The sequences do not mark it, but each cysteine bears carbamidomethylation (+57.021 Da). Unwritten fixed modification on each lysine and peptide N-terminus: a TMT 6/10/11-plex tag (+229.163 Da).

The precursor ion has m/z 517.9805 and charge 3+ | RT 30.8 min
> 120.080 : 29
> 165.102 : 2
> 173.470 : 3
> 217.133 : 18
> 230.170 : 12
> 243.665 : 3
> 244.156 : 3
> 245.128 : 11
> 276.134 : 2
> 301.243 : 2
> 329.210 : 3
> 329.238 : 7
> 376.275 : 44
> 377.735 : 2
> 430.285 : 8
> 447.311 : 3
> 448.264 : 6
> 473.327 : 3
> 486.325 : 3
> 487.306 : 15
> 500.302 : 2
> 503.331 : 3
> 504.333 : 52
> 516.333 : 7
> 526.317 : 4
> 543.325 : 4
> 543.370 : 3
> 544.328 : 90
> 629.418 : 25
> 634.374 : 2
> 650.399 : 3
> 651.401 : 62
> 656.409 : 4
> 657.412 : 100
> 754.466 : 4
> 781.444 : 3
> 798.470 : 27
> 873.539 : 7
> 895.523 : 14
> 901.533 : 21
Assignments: Imm-F (120.080), internal-PF-CO (217.133), cleaved tag (230.170), y2-NH3 2+ (244.156), internal-PF (245.128), internal-FQ (276.134), a1 (301.243), b1 (329.238), y1 (376.275), b2 (430.285), y5 2+ (448.264), y2-H2O (486.325), y2-NH3 (487.306), y2 (504.333), a3 (516.333), b3-H2O (526.317), b3 (544.328), a4 (629.418), y3-NH3 (634.374), y3 (651.401), b4 (657.412), b5 (754.466), y4-NH3 (781.444), y4 (798.470), a6 (873.539), y5 (895.523), b6 (901.533)
Candidates, best first:
1. VTNLPFFQK (confidence 99%)
Elemental formula: C69[13C]8H120N14[15N]2O17 | Monoisotopic mass: 1550.9226 Da | Share of listed intensity explained: 94% | Cleavages seen: 8 of 8 | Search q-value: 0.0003 | Protein: Carboxylic ester hydrolase (CTHT_0020750, G0S3E7) | Taxon: Chaetomium thermophilum | Measured neutral mass: 1550.920 Da | Order taken from the database: none

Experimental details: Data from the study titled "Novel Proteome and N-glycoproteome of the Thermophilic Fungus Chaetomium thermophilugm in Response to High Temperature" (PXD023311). The sample derives from Thermochaetoides thermophila. Recorded for this sample: strain: CGMCC 3.17990; material: mycelium; medium: CCM medium; time: 3 days growth; temperature: 30, 50 and 55 °C mixed in one TMT set; fraction: 18. Digestion enzyme: trypsin. For these measurements the instrument was Q Exactive Plus and fragmentation was done by HCD.